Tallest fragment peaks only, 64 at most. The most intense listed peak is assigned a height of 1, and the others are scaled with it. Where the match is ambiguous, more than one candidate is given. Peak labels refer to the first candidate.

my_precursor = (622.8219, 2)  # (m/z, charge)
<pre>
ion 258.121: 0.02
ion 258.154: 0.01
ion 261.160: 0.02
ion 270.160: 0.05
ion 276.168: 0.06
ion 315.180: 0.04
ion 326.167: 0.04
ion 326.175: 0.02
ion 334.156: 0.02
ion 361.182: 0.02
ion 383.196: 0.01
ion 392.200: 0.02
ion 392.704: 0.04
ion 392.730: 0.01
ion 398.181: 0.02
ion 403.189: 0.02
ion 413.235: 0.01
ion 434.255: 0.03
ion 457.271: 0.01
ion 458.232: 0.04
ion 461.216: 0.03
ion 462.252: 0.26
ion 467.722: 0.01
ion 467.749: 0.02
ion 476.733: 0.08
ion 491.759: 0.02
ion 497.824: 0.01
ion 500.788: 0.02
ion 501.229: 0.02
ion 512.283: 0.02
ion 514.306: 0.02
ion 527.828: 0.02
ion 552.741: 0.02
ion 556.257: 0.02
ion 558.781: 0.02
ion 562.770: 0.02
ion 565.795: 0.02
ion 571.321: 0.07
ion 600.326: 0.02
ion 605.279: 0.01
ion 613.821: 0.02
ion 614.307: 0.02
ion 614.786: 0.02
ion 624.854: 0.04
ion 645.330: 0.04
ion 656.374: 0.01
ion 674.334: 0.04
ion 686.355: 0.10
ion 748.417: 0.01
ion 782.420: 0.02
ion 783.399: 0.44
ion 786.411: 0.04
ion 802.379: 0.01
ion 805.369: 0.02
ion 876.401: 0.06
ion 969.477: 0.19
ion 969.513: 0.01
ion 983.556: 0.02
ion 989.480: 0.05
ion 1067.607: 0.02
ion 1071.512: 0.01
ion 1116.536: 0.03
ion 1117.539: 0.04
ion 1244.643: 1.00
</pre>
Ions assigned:
361.182	y3+ +ADR
458.232	y4+ +P
571.321	y5+ +L
686.355	y6+ +D
783.399	y7+ +P
392.200	y7++
969.477	y8+ +W
1116.536	y9+ +F
558.781	y9++
276.168	b2+ +KF
462.252	b3+ +W
674.334	b5+ +PD
383.196	y7-H2O++
476.733	y8-NH3++
434.255	a3+
613.821	precursor-H2O++
614.307	precursor-NH3++
1244.643	precursor+
334.156	FW internal
1117.539	y9+ M+1
Suggested sequence: KFWPDLPADR, probability 99%
Modifications: none
Formula: C59H85N15O15
Theoretical neutral mass: 1243.6350 Da
Share of listed intensity explained: 72%
Bonds covered: 7 of 9
Species: Caulobacter vibrioides
Neutral mass: 1243.629 Da

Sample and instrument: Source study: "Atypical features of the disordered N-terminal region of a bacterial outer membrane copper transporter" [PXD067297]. The sample material stems from Caulobacter vibrioides NA1000. The protease used was trypsin. MS used: timsTOF Pro.